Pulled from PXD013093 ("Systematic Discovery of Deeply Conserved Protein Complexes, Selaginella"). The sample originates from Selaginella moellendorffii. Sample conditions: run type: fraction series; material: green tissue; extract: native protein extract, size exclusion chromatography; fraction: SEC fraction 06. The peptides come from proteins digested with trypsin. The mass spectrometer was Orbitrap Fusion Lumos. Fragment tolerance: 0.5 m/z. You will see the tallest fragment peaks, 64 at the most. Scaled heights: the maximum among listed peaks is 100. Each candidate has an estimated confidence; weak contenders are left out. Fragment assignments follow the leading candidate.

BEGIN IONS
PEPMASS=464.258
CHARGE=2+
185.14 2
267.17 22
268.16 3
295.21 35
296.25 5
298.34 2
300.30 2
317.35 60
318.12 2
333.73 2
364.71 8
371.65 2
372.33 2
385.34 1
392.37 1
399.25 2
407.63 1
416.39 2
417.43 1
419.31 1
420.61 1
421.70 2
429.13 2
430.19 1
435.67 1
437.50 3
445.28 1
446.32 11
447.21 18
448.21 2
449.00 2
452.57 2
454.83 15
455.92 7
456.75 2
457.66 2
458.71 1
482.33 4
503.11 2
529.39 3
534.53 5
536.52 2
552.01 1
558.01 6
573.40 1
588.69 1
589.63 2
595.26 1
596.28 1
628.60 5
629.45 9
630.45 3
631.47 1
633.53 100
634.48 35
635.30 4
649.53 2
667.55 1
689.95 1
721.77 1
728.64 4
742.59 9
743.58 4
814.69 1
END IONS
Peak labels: y3 +VYR = 437.50; y4 +V = 536.52; y5 +P = 633.53; y5^2 = 317.35; b2 +FF = 295.21; a2 = 267.17; y5+i = 634.48
Suggested sequence: FFPVVYR [tentative]
Precursor neutral mass: 926.501 Da